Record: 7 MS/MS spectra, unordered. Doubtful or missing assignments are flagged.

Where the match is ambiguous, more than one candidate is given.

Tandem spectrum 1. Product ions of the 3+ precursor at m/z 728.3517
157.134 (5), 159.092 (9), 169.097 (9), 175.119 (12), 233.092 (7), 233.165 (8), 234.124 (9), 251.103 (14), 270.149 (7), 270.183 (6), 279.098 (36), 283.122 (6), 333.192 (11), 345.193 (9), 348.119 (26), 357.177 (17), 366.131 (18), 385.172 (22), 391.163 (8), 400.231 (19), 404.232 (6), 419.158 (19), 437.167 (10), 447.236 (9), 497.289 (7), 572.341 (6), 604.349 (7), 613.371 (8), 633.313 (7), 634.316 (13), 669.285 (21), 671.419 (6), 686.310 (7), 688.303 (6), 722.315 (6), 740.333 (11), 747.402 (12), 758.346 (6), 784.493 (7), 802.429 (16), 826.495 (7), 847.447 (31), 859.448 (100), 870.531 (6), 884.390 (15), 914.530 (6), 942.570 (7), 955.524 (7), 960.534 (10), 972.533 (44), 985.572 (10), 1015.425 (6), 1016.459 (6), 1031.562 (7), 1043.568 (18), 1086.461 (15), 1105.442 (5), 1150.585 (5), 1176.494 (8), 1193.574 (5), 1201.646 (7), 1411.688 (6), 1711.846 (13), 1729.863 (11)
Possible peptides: not identified
Precursor neutral mass: 2182.033 Da

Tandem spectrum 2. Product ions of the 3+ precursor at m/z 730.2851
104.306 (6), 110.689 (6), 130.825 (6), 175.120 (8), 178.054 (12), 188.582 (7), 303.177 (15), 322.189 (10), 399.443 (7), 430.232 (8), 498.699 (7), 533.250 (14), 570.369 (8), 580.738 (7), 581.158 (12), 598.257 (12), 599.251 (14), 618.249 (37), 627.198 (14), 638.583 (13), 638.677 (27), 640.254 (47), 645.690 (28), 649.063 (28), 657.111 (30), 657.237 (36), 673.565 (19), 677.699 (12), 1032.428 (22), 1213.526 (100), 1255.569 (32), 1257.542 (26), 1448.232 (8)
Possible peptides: unassigned
Precursor neutral mass: 2187.833 Da

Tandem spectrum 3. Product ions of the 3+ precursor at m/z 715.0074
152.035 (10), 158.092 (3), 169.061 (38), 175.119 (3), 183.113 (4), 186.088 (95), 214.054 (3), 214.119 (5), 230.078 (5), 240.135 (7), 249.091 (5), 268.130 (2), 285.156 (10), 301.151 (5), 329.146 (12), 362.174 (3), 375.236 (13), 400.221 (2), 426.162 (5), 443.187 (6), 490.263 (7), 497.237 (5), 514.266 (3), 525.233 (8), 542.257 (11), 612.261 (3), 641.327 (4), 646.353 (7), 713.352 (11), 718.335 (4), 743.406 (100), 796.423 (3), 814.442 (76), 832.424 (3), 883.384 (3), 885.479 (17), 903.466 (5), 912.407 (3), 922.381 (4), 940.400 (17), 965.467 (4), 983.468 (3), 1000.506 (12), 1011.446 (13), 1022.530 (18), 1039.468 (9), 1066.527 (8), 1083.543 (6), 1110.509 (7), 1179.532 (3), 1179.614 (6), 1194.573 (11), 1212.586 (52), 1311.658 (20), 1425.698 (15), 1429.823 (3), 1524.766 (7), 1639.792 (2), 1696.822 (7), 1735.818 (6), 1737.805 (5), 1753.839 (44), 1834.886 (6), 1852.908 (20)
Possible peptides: unknown
Precursor neutral mass: 2142.000 Da

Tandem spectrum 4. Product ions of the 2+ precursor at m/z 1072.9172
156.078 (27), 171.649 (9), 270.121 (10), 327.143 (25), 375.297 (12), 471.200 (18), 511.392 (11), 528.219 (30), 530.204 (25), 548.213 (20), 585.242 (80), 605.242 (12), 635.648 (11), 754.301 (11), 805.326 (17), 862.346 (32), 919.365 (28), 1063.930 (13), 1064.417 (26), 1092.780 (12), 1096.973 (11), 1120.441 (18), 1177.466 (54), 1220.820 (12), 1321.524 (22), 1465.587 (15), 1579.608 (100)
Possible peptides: unknown
Precursor neutral mass: 2143.820 Da

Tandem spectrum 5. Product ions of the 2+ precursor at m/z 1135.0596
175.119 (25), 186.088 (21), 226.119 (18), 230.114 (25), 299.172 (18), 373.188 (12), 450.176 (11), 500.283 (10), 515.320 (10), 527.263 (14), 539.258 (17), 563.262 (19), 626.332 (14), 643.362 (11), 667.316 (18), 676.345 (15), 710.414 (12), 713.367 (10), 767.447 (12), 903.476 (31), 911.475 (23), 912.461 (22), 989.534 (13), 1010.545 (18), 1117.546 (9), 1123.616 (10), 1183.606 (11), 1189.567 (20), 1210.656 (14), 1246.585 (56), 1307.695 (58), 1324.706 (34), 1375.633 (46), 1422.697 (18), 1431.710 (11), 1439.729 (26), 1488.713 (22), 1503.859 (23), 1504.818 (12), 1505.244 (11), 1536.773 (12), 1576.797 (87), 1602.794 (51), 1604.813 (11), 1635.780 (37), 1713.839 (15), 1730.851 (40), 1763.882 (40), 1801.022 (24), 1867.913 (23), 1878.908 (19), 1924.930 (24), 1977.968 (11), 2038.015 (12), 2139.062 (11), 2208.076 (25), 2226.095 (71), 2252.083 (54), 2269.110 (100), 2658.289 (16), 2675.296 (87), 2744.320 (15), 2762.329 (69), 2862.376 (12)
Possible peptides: unknown
Precursor neutral mass: 2268.105 Da

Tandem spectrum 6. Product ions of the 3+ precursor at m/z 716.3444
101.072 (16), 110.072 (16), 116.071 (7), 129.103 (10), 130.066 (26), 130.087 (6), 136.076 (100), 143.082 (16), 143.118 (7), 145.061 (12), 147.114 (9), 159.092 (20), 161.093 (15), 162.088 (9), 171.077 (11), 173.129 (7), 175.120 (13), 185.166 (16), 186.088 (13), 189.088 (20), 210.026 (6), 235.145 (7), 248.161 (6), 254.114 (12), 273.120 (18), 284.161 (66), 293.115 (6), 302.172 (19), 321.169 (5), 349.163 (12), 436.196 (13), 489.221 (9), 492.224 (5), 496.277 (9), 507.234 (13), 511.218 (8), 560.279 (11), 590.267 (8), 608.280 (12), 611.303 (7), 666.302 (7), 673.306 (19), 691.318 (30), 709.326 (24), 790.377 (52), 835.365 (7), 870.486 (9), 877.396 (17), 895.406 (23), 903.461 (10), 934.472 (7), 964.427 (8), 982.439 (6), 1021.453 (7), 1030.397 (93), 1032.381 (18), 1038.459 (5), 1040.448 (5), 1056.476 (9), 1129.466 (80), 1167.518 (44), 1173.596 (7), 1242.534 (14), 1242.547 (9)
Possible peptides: unknown
Precursor neutral mass: 2146.011 Da

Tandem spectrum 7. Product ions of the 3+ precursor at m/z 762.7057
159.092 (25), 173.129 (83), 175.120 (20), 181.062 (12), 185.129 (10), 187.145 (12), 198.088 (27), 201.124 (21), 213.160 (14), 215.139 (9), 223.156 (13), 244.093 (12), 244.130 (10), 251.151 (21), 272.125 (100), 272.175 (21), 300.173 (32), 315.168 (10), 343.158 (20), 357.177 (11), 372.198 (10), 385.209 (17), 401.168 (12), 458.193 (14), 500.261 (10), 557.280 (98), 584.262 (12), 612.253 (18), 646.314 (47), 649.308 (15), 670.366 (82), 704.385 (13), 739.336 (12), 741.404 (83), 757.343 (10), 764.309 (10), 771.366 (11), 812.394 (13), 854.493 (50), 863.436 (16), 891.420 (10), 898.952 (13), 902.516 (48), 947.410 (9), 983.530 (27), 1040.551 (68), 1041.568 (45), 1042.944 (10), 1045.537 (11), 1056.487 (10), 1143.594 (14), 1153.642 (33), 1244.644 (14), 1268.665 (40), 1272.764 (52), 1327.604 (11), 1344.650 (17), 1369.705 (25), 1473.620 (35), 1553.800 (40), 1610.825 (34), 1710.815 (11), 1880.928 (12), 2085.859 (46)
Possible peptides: no confident match
Precursor neutral mass: 2285.095 Da

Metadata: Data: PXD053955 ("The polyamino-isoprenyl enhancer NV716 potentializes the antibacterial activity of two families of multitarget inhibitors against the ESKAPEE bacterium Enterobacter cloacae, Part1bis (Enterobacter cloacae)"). Species of origin: Enterobacter cloacae. Digestion of the proteins employed trypsin. The instrument used was Q Exactive Plus. Fragment peaks have been charge-reduced to 1+ wherever their charge could be determined.